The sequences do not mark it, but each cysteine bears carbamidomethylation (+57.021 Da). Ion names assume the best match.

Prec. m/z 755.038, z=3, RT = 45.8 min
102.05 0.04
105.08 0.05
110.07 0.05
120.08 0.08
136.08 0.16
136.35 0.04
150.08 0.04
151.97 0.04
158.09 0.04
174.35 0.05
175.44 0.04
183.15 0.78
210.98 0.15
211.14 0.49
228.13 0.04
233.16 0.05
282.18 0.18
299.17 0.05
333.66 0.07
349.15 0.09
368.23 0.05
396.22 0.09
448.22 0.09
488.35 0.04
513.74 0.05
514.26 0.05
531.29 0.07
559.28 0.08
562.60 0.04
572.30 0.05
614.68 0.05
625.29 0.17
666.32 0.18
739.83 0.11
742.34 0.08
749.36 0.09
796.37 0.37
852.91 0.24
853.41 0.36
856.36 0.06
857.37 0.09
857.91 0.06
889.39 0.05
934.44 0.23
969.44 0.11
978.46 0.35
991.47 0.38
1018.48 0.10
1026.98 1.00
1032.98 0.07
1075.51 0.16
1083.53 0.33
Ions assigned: y6 = 666.32 | y6 2+ = 333.66 | y9 = 978.46 | y11 2+ = 625.29 | y13 2+ = 739.83 | y14 2+ = 796.37 | y15 2+ = 852.91 | y16 2+ = 934.44 | y17 2+ = 991.47 | y18 2+ = 1026.98 | y19 2+ = 1083.53 | b2 = 211.14 | b3 = 282.18 | b4 = 396.22 | b5 = 559.28 | y1-NH3 = 158.09 | y18-NH3 2+ = 1018.48 | a2 = 183.15 | a4 = 368.23 | a5 = 531.29 | precursor-NH3 3+ = 749.36 | int LN = 228.13 | int LAN = 299.17 | int ANY = 349.15 | immonium Y = 136.08 | y15 2+ 13C = 853.41
Sequence: PLANYLLNDRDPTNPSYSGR (99%)
Molecular formula: C98H151N29O33
Share of listed intensity explained: 78%
Bond coverage: 10 of 19

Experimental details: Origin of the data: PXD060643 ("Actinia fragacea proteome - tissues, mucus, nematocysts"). The sample material stems from Actinia fragacea. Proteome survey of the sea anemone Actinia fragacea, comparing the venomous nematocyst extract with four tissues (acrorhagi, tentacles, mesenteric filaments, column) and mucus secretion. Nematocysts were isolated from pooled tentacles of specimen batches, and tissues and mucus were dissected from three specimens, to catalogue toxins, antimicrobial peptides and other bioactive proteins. Proteins were proteolysed with trypsin. Fragmentation was carried out by HCD, with Q Exactive HF as the instrument.